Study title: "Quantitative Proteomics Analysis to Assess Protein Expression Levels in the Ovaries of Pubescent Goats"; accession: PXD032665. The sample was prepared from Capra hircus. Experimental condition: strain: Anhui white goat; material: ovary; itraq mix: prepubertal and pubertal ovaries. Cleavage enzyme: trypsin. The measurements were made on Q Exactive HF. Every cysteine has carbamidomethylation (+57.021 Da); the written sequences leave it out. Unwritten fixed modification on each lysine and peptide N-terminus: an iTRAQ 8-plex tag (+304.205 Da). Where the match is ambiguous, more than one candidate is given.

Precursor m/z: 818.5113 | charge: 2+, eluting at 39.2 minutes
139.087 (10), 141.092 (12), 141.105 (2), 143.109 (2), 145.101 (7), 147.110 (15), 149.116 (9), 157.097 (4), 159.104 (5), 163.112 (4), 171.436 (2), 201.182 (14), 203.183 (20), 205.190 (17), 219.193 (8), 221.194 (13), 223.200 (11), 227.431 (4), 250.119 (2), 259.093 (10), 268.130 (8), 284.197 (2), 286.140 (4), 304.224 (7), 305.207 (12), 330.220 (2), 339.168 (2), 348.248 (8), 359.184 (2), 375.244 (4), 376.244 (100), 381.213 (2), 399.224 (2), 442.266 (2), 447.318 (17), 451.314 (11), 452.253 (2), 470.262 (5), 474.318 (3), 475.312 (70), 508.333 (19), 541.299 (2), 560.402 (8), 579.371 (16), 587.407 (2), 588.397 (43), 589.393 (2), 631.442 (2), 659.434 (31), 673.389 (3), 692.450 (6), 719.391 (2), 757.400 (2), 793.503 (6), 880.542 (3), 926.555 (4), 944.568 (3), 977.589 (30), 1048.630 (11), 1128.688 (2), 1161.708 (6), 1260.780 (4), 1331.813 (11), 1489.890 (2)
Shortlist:
- AVIAPSTLAGK: 99%
Molecular formula: C60[13C]14H130N18[15N]2O20
Theoretical neutral mass: 1635.0181 Da
Cleavages seen: 10 of 10
Measured neutral mass: 1635.008 Da
Residues the ladder does not order: none
Labelled peaks:
139.087 10 ?
141.092 12 ?
141.105 2 ?
143.109 2 ?
145.101 7 ?
147.110 15 ?
149.116 9 ?
157.097 4 ?
159.104 5 ?
163.112 4 ?
171.436 2 ?
201.182 14 ?
203.183 20 ?
205.190 17 ?
219.193 8 ?
221.194 13 ?
223.200 11 ?
227.431 4 ?
250.119 2 ?
259.093 10 ?
268.130 8 ?
284.197 2 int. VIA
286.140 4 int. PST
304.224 7 ?
305.207 12 ?
330.220 2 ?
339.168 2 ?
348.248 8 a1
359.184 2 ?
375.244 4 ?
376.244 100 b1
381.213 2 ?
399.224 2 int. PSTL
442.266 2 ?
447.318 17 a2
451.314 11 y1
452.253 2 ?
470.262 5 ?
474.318 3 ?
475.312 70 b2
508.333 19 y2
541.299 2 ?
560.402 8 a3
579.371 16 y3
587.407 2 ?
588.397 43 b3
589.393 2 ?
631.442 2 a4
659.434 31 b4
673.389 3 ?
692.450 6 y4
719.391 2 ?
757.400 2 ?
793.503 6 y5
880.542 3 y6
926.555 4 b7-H2O
944.568 3 b7
977.589 30 y7
1048.630 11 y8
1128.688 2 b9
1161.708 6 y9
1260.780 4 y10
1331.813 11 ?
1489.890 2 ?